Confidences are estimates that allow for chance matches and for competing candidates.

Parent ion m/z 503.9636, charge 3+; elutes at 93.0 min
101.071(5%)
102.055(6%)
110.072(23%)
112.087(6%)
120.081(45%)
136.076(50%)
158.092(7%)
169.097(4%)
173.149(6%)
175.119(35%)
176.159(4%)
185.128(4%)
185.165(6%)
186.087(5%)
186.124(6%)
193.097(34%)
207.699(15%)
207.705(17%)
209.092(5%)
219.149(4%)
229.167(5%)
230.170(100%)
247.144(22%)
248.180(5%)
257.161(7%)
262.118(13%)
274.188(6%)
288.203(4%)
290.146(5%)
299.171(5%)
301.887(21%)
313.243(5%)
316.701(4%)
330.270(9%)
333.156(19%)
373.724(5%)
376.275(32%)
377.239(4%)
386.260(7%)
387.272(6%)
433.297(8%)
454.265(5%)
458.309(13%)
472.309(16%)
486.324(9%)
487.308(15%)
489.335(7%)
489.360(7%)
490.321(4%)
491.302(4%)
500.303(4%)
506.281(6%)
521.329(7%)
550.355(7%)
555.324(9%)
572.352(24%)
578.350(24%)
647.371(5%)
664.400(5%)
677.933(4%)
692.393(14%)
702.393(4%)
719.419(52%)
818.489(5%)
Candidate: GYK[TMT6plex]NVFNALVR (99%)
Elemental formula: C67[13C]4H113N18[15N]O17; Theoretical neutral mass: 1508.8666 Da; Mass error: +1.5 ppm; Matched intensity: 66%; Backbone bonds with an ion: 8 of 10
Identified fragments: Imm-R-NH3 112.087, Imm-F 120.081, Imm-Y 136.076, y1-NH3 158.092, y1 175.119, internal AL 185.128, internal NA 186.087, a2 193.097, internal VF-CO 219.149, whole tag 230.170, internal VF 247.144, y2-NH3 257.161, internal FN 262.118, y2 274.188, internal NAL 299.171, internal FNA 333.156, y3 387.272, y4 458.309, internal K[TMT6plex]N 472.309, internal YK[TMT6plex] 521.329, a3 550.355, y5-NH3 555.324, y5 572.352, b3 578.350, a4 664.400, b4 692.393, y6-NH3 702.393, y6 719.419, y7 818.489

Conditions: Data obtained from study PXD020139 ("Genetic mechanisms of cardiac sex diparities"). In terms of species, the sample is from Mus musculus. Peptides were generated by digestion with trypsin. The instrument was Q Exactive HF, and the fragmentation method was HCD.